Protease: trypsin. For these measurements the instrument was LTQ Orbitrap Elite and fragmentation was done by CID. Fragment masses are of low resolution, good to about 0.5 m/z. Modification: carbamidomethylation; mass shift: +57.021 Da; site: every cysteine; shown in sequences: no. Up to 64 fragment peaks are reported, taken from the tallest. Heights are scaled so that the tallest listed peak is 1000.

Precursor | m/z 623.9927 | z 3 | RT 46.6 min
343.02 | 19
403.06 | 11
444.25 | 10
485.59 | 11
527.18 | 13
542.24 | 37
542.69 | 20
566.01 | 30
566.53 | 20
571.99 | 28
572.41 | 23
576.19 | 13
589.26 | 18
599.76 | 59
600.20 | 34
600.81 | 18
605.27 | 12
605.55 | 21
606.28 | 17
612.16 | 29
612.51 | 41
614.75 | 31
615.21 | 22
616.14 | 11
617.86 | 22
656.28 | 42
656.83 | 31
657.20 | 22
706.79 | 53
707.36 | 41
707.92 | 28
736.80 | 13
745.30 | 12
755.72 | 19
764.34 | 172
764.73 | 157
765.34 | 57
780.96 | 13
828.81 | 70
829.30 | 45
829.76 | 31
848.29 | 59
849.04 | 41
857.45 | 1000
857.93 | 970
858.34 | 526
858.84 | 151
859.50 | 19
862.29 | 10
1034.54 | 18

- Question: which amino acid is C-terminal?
  Lysine, symbol K.

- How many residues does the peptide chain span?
  It contains 18 residues.

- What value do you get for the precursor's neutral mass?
  The expression (m/z − 1.00728) × 3 evaluates to 1868.956 Da.

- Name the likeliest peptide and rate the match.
  GVGEDTIDIANASRPINK [very high, 99%]

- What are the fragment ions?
  857.45 y(16)++, 764.34 y(14)++, 656.28 y(12)++

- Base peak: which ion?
  The m/z 857.45 peak is y(16)++, meaning the last 16 residues (GEDTIDIANASRPINK), charge 2+.

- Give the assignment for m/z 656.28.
  The peak at m/z 656.28 is the ion y(12)++, which here means the last 12 residues (IDIANASRPINK), charge 2+.